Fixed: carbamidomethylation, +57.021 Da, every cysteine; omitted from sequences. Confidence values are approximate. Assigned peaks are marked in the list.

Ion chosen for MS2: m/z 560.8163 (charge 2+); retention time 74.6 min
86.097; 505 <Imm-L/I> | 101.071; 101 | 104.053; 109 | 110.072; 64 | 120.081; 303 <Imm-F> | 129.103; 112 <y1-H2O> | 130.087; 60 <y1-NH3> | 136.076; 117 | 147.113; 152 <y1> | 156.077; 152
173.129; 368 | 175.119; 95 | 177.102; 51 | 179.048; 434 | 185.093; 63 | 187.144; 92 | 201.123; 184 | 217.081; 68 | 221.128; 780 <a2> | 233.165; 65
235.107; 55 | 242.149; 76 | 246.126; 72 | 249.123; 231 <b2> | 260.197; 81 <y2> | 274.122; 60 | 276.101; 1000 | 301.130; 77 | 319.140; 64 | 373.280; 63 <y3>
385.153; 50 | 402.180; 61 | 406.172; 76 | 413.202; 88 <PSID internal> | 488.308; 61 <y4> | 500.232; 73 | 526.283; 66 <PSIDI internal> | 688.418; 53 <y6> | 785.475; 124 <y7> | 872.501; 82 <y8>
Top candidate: TFSPSIDILK
Confidence: 99%
PTMs: none
Formula: C52H85N11O16
Precursor mass error: +0.4 ppm
Matched intensity: 43%
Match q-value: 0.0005
Protein match: Threonine synthase-like 1 (Thnsl1, Q8BH55)
Residues: 559-568
Protein's organism: Mus musculus
Observed mass: 1119.618 Da

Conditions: Species in the dataset: Bos taurus and Mus musculus. Enzyme: trypsin. The measurements used Q Exactive HF as the mass spectrometer and HCD for fragmentation.